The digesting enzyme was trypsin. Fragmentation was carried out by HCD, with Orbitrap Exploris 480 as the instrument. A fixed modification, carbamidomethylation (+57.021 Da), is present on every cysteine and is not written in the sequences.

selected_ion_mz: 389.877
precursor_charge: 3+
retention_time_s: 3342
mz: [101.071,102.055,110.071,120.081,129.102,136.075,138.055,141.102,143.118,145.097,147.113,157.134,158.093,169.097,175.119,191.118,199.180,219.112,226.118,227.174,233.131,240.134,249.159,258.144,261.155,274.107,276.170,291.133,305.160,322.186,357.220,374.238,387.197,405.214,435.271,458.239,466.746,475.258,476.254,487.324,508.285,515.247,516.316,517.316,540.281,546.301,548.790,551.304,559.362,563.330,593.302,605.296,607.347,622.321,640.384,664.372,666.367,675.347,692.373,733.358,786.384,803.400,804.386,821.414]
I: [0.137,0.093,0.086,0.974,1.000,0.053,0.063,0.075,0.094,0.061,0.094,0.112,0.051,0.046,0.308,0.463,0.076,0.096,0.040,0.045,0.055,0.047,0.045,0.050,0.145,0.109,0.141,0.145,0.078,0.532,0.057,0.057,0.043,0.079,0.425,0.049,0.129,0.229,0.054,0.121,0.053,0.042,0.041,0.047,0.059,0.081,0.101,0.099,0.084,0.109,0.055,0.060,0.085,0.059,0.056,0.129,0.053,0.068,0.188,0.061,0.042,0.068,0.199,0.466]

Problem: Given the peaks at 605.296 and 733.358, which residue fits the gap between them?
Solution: That is a gap of 128.062, so it matches glutamine (Q) (residue mass 128.059).

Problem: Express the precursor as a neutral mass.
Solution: Neutral mass = 3 × (m/z − 1.00728) = 1166.609 Da.

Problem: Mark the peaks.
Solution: 101.071 [Imm-Q], 102.055 [Imm-E], 120.081 [Imm-F], 158.093 [y1-NH3], 175.119 [y1], 191.118 [a2], 219.112 [b2], 240.134 [int(KE-H2O)], 258.144 [int(KE)], 276.170 [int(FK)], 305.160 [y2-NH3], 322.186 [y2], 405.214 [int(FKE)], 435.271 [y3], 458.239 [b4-H2O], 466.746 [y7-NH3²⁺], 475.258 [y7²⁺], 476.254 [b4], 515.247 [int(KEEQ)], 540.281 [y8-NH3²⁺], 546.301 [y4-NH3], 548.790 [y8²⁺], 563.330 [y4], 605.296 [b5], 675.347 [y5-NH3], 692.373 [y5], 733.358 [b6], 803.400 [y6-H2O], 804.386 [y6-NH3], 821.414 [y6]

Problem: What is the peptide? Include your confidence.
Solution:
1. AFKEEQIFR	0.99

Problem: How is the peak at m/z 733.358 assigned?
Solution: m/z 733.358 is b6: the first 6 residues (AFKEEQ), charge 1+.

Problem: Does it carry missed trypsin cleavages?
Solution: 1 in total, after K3.